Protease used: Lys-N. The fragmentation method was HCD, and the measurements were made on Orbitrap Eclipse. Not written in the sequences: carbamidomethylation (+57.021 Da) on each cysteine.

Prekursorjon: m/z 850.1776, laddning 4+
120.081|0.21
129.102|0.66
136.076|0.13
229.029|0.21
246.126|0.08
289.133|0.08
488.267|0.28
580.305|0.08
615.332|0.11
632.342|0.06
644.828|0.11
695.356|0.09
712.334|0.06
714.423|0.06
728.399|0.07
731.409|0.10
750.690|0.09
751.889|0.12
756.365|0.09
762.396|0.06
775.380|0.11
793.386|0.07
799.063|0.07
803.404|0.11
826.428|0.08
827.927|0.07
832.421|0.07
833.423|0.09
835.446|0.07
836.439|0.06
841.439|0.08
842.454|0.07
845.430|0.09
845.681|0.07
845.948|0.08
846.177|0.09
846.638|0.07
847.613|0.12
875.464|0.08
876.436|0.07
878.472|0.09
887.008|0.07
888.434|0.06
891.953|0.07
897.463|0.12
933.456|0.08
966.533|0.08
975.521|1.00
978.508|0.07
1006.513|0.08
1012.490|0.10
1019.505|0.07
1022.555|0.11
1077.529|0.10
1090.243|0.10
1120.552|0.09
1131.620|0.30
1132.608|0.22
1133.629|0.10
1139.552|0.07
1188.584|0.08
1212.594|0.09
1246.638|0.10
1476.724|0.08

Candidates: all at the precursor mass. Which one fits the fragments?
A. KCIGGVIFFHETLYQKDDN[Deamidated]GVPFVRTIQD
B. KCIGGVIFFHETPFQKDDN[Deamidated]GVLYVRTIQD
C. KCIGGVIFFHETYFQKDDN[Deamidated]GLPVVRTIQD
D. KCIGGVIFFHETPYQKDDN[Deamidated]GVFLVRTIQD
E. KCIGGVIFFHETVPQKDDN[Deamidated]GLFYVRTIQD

Answer: A

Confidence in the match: good, 95%
Assignments:
mz,ion
632.342,y_5
731.409,y_6
878.472,y_7
975.521,y_8
488.267,y_8^2
1131.620,y_10
1246.638,y_11
1476.724,y_13
1188.584,y_20^2
289.133,b_2
615.332,b_6
728.399,b_7
875.464,b_8
1022.555,b_9
580.305,b_10^2
644.828,b_11^2
695.356,b_12^2
751.889,b_13^2
833.423,b_14^2
897.463,b_15^2
756.365,b_19^3
775.380,b_20^3
888.434,b_15-H2O^2
845.681,parent-H2O^4
120.081,imm. F
136.076,imm. Y